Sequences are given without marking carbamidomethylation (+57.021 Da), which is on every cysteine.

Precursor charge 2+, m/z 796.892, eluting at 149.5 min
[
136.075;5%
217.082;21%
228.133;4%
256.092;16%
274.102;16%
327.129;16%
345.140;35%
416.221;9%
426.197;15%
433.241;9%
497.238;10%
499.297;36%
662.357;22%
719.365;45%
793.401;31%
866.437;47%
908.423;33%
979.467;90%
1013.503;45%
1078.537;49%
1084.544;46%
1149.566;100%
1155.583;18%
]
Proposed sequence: SEAGVAVADMYPNLR 0.95
Molecular formula: C68H109N19O23S; Matched intensity: 65%; Backbone bonds with an ion: 9 of 14; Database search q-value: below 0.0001; Protein: N-acetyl-gamma-glutamyl-phosphate reductase 1 (argC1, Q88QQ6); Location: 36-50; Organism: Pseudomonas putida; Neutral mass: 1591.769 Da; Order not fixed by the main ion series: S1-E2, A3-G4, P12-R15
Fragment ions:
136.075 imm Y
217.082 b2
228.133 internal-NL
327.129 b4-18
345.140 b4
426.197 b5-18
497.238 b6-18
499.297 y4
662.357 y5
793.401 y6
908.423 y7
979.467 y8
1078.537 y9
1149.566 y10
Probable co-eluting peptide: GTDYAAFFGTQSAQK, 2+, precursor 796.37. Ions: b3 274.102, y4 433.241, y7 719.365, y8 866.437, y9 1013.503, y10 1084.544, y11 1155.583

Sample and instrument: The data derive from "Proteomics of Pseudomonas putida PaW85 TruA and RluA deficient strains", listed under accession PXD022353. Source organism: Pseudomonas putida KT2440. Experimental condition: strain: PaW85 (KT2440 isogenic); material: whole cells; genotype: wild type; medium: M9 glucose + casamino acids; time: mid-log phase. Cleavage enzyme: trypsin. Mass spectrometer: LTQ Orbitrap XL.